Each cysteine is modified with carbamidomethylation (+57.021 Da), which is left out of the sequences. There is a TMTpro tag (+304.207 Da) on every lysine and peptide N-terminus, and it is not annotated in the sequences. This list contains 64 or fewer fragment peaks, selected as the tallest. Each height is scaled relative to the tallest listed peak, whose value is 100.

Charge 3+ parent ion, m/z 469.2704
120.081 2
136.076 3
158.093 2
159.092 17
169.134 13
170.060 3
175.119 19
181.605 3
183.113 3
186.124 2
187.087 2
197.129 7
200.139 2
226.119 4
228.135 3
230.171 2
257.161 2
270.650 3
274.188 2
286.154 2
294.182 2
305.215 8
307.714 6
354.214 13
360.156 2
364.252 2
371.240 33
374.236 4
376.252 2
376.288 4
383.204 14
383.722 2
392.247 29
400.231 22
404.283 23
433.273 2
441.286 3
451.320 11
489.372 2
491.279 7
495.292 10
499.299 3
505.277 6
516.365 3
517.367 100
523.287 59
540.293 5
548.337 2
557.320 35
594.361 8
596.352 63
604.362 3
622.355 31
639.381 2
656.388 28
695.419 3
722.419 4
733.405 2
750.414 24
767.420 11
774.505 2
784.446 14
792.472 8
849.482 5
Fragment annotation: 175.119: y1 +R, 274.188: y2 +V, 371.240: y3 +P, 186.124: y3²⁺, 557.320: y4 +W, 656.388: y5 +V, 784.446: y6 +Q, 392.247: b1 +S, 523.287: b2 +M, 622.355: b3 +V, 750.414: b4 +Q, 849.482: b5 +V, 158.093: y1-NH3, 257.161: y2-NH3, 354.214: y3-NH3, 540.293: y4-NH3, 270.650: y4-NH3²⁺, 767.420: y6-NH3, 505.277: b2-H2O, 364.252: a1, 495.292: a2, 594.361: a3, 722.419: a4, 169.134: int. PV-CO, 197.129: int. PV, 200.139: int. VQ-CO, 228.135: int. VQ, 286.154: int. VW, 159.092: imm. W, 305.215: intact tag
Interpretation: SMVQVWPVR
Posterior probability: 99%
PTMs: only the fixed ones
Matched intensity: 56%
Neutral mass: 1404.789 Da

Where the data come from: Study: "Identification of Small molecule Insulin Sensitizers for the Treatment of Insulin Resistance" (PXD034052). Organism of origin: Mus musculus. Reduction, alkylation, SP3 cleanup, trypsin/Lys-C digestion, TMTpro-16plex labelling, pooling, basic pH reverse-phase fractionation (24 fractions, 12 analysed), stage-tip desalting, LC-MS/MS on Orbitrap Eclipse. Sample conditions: multiplex: pooled TMTpro-16plex channels of mixed experimental conditions. The protein sample was treated with trypsin for digestion. Acquired on Orbitrap Eclipse with HCD.